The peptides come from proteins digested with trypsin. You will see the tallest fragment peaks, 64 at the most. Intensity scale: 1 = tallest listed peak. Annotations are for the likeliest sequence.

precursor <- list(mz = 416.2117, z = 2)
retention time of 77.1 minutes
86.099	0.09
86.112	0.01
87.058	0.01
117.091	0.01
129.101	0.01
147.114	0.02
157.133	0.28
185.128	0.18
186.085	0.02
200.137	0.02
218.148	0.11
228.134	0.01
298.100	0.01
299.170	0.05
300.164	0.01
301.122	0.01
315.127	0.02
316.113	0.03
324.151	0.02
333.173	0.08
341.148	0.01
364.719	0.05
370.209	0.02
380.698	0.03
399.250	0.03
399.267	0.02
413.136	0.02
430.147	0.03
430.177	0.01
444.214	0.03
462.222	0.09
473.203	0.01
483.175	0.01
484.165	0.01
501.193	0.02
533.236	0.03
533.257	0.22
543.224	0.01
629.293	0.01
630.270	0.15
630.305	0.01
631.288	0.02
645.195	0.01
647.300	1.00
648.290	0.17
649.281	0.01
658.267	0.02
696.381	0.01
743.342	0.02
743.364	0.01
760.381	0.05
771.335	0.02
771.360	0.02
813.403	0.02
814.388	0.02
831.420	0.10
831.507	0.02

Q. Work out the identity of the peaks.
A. imm. L/I (86.099), y1-H2O+ (129.101), y1+ (147.114), a2+ (157.133), b2+ (185.128), internal-NA (186.085), y2-H2O+ (200.137), y2+ (218.148), internal-LN (228.134), b3+ (299.170), internal-NAE (315.127), internal-AED (316.113), y6++ (324.151), y3+ (333.173), b4+ (370.209), y7++ (380.698), y4-H2O+ (444.214), y4+ (462.222), y5+ (533.257), y6-H2O+ (629.293), y6-NH3+ (630.270), y6+ (647.300), y7-NH3+ (743.364), y7+ (760.381), p+ (831.420)

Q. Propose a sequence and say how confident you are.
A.
1) ALNAEDAK [99%]

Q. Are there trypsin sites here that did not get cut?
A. Zero.

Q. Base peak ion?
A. The ion at m/z 647.300 is y6+, corresponding to the last 6 residues (NAEDAK), charge 1+.